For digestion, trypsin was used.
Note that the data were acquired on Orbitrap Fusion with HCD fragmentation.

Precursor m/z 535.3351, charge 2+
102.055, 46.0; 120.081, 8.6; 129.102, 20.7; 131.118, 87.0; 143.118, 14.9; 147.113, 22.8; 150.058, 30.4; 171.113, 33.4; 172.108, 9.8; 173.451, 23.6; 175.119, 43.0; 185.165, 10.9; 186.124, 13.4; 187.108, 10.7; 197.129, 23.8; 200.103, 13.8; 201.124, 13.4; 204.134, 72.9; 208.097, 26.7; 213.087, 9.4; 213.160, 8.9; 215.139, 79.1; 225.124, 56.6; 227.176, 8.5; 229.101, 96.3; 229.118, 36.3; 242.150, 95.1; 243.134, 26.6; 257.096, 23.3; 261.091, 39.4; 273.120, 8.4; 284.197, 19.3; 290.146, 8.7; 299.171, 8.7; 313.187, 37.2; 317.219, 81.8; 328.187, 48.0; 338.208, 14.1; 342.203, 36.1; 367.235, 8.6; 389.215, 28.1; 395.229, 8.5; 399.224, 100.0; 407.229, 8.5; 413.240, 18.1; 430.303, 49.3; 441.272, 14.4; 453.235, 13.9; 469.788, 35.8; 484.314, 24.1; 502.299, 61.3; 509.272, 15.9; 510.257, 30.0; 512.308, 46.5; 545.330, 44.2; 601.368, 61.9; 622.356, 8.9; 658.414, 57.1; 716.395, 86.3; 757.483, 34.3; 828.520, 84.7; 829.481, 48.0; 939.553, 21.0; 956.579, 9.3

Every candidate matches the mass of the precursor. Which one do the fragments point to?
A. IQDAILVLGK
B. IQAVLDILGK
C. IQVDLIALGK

Candidate B. Series b and y, matched ions: 6 for A, 11 for B and 6 for C.

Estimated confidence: secure
Matched peaks:
y1-H2O	129.102
y1	147.113
y2-H2O	186.124
y2-NH3	187.108
y2	204.134
b2-NH3	225.124
b2	242.150
int AVL	284.197
int QAV	299.171
b3	313.187
y3	317.219
int VLD	328.187
int LDI	342.203
b4-NH3	395.229
int AVLD	399.224
y4	430.303
int VLDI	441.272
y9-H2O^2	469.788
y5	545.330
b6-H2O	622.356
y6	658.414
y7	757.483
y8	828.520
y9-NH3	939.553
y9	956.579
Probable second peptide in the scan: ELLDVLVDR (2+), giving y1 175.119, b2 243.134, y2 290.146, y3 389.215, y4 502.299, y5 601.368, y6 716.395, y7 829.481